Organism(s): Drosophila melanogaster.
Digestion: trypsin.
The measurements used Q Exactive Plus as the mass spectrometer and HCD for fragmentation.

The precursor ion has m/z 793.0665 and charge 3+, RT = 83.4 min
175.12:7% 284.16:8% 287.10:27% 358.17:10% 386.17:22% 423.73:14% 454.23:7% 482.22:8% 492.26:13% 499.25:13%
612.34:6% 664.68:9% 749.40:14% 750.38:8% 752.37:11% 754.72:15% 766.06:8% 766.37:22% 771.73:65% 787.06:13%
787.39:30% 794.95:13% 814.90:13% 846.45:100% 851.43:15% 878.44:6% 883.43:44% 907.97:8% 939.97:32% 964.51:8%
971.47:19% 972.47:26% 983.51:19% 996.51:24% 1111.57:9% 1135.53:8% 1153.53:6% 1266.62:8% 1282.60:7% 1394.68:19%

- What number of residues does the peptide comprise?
  It contains 21 residues.

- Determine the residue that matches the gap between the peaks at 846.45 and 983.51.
  The gap is 137.06, which matches histidine (H), residue mass 137.06.

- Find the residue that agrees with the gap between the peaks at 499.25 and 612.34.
  Delta = 113.09; match: leucine or isoleucine (L/I) (residue mass 113.08).

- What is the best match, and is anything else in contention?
  DGNVLLHEM(ox)QIQHPTASMIAR, 99%

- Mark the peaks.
  y1+ 175.12; b3+ 287.10; a4+ 358.17; b4+ 386.17; y8++ 423.73; b5-NH3+ 482.22; y9++ 492.26; b5+ 499.25; b6+ 612.34; b7+ 749.40; y13++ 750.38; y20+++ 754.72; b13++ 766.37; prec-CH4SO+++ 771.73; prec-H2O+++ 787.06; prec-NH3+++ 787.39; b14++ 814.90; y8+ 846.45; y15-CH4SO++ 851.43; b8+ 878.44; y15++ 883.43; y16-CH4SO++ 907.97; y16++ 939.97; y17-CH4SO++ 964.51; y9+ 983.51; y17++ 996.51; y10+ 1111.57; b10-H2O+ 1135.53; b10+ 1153.53; b11+ 1266.62; b12+ 1394.68